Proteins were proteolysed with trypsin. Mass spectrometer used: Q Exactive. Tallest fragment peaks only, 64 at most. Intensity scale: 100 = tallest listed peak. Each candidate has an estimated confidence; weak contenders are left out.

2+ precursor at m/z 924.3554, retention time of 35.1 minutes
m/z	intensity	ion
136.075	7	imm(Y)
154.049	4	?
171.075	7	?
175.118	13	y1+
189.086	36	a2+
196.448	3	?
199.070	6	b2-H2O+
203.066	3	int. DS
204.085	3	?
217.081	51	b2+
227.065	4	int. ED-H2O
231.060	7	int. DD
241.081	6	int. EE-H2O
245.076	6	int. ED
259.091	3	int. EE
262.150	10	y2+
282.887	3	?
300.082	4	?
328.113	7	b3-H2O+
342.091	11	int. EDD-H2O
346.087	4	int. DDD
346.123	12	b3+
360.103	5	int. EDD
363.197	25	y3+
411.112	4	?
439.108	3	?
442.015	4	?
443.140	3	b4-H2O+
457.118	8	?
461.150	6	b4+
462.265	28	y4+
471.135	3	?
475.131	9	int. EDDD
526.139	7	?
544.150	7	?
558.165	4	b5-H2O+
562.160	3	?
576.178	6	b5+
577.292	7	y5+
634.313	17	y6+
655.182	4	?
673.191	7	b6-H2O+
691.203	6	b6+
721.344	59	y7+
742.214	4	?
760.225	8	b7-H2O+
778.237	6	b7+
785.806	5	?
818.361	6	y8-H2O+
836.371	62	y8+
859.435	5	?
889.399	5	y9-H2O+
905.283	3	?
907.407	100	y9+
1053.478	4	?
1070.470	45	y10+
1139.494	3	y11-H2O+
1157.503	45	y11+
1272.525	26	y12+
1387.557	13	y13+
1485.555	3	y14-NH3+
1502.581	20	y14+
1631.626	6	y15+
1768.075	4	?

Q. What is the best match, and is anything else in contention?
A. SEEDDDSYADSGDVTSR (0.99)

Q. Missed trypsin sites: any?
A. Zero missed sites.

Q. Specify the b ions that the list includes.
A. b2, b3, b4, b5, b6 and b7.